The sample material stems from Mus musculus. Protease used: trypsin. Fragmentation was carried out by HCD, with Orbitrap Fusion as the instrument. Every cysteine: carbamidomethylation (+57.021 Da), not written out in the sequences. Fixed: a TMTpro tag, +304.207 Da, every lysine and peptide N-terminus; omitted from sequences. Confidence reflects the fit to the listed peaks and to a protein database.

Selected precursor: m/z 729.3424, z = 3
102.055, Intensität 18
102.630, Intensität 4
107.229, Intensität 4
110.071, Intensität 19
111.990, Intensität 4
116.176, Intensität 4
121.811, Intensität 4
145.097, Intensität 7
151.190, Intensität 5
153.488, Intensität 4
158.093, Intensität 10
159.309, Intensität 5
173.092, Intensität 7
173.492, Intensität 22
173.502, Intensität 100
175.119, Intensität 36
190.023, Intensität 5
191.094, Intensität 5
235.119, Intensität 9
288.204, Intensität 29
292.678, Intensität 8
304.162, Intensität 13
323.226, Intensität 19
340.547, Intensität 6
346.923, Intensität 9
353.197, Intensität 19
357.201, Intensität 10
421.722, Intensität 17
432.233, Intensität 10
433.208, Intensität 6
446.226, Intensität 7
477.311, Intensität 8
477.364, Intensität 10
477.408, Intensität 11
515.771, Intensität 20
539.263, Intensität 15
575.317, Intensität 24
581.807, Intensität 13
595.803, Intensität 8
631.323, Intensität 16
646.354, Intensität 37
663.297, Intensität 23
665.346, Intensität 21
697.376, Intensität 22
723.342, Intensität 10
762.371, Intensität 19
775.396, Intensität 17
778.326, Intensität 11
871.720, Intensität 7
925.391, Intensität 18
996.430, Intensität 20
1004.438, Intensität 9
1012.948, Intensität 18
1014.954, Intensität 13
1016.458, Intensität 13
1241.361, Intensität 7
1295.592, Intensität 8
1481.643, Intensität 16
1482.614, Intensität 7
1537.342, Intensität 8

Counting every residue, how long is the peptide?
A total of 16 residues.

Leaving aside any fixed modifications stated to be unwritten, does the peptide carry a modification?
No, none.

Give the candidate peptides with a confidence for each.
REDGEEGIAFDTEEER, 0.99

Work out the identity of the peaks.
{"102.055": "immonium E", "158.093": "y1-NH3", "175.119": "y1", "304.162": "y2", "353.197": "b3 2+", "433.208": "y3", "446.226": "b5 2+", "539.263": "b7 2+", "595.803": "b8 2+", "631.323": "b9 2+", "663.297": "y5", "723.342": "precursor-H2O 3+", "762.371": "b11 2+", "778.326": "y6", "925.391": "y7", "996.430": "y8", "1295.592": "y11", "1481.643": "y13"}

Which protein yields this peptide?
Pre-mRNA-splicing factor ATP-dependent RNA helicase PRP16 (Dhx38, Q80X98), residues 298 to 313; it is shared, with other genes numbering 1.

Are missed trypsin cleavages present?
After R1; 1 in total.